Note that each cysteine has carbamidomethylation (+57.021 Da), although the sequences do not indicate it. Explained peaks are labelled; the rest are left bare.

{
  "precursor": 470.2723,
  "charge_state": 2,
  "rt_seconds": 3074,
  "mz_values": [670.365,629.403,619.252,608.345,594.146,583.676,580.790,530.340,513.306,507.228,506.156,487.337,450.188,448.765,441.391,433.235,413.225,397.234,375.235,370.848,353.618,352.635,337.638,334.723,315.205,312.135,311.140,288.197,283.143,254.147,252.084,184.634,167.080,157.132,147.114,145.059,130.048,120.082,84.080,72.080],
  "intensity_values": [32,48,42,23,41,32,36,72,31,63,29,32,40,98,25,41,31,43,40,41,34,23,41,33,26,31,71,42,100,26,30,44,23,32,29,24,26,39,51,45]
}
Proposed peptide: no reliable match
Neutral mass: 938.530 Da

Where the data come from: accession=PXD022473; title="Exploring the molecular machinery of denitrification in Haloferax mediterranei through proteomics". The sample was obtained from Haloferax mediterranei ATCC 33500. Conditions of this sample: strain: R-4 (ATCC 33500); material: membrane fraction (detergent micelles); genotype: wild type; treatment: anaerobic with 50 mM nitrate (denitrifying); time: 6 days anaerobic incubation; medium: 20% salt water with 0.5% yeast extract; extract: Triton X-100 solubilised membrane proteins; method: reversed-phase peptide LC, positive ESI QTOF, Auto MS/MS. enzyme=trypsin. Peptides were fragmented with CID.